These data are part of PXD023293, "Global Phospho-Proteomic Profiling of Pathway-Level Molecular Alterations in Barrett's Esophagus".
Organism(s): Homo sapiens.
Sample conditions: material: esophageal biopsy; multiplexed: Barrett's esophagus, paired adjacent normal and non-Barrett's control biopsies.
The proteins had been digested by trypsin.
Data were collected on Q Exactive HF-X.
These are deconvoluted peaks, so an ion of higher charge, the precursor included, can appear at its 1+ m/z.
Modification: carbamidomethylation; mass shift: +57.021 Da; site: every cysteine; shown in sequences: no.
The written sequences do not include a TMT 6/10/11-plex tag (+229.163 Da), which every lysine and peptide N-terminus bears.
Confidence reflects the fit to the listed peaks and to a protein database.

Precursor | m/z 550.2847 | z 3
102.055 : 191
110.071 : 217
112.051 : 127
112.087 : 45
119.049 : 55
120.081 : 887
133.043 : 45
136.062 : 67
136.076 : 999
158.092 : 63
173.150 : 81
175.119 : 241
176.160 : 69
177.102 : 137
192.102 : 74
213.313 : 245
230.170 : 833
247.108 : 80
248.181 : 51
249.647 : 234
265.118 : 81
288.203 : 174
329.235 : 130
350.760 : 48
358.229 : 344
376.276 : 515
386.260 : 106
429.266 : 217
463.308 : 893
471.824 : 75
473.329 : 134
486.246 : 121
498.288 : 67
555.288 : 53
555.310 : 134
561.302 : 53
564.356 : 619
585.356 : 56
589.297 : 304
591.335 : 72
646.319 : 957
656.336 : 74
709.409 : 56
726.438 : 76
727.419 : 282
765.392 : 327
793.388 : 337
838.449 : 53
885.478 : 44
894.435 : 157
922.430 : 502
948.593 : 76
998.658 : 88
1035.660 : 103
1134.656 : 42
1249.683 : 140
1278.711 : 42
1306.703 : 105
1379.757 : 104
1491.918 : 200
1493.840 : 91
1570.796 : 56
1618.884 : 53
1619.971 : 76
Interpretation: QACGFEYTSK 0.99
Modifications: only the fixed ones | Theoretical neutral mass: 1647.8332 Da | Backbone bonds with an ion: 9 of 9 | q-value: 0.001 | Residues the ladder does not order: none
Marked peaks: 102.055 is immonium E, 120.081 is immonium F, 133.043 is immonium C(cam), 136.076 is immonium Y, 230.170 is intact tag, 247.108 is internal-YT-H2O, 265.118 is internal-YT, 358.229 is b1, 376.276 is y1, 429.266 is b2, 463.308 is y2, 561.302 is a3, 564.356 is y3, 589.297 is b3, 646.319 is b4, 709.409 is y4-H2O, 727.419 is y4, 765.392 is a5, 793.388 is b5, 838.449 is y5-H2O, 894.435 is a6, 922.430 is b6